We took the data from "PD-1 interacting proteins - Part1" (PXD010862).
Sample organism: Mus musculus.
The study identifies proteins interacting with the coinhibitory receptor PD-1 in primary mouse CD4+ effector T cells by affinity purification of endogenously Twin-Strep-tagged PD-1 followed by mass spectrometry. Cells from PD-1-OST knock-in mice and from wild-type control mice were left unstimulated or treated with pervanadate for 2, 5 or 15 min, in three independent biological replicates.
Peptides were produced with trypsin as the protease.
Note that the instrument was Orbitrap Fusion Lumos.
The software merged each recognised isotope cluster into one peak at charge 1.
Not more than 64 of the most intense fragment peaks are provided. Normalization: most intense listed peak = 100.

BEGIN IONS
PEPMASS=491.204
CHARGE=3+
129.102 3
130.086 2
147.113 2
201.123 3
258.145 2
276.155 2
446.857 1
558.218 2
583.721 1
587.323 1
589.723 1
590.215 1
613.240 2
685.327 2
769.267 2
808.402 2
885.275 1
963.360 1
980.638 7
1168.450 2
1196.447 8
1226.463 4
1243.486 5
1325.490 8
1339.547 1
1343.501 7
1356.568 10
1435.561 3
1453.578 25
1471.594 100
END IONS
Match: DLQGRDEQSEEK with a calcium ion in place of two protons (+37.947 Da); the site is not settled
ID confidence: high
Other candidates: none
Protein's organism: Mus musculus
Matched peaks:
- y1, 147.113
- y2, 276.155
- y9++, 558.218
- y10, 1243.486
- y11, 1356.568
- b6, 685.327
- b10, 1196.447
- b11, 1325.490
- y1-H2O, 129.102
- y1-NH3, 130.086
- y2-H2O, 258.145
- y6-H2O, 769.267
- y7-NH3, 885.275
- y10-NH3, 1226.463
- y10-H2O++, 613.240
- y11-NH3, 1339.547
- b10-H2O++, 589.723
- b10-NH3++, 590.215
- a2, 201.123
- a10, 1168.450
- precursor, 1471.594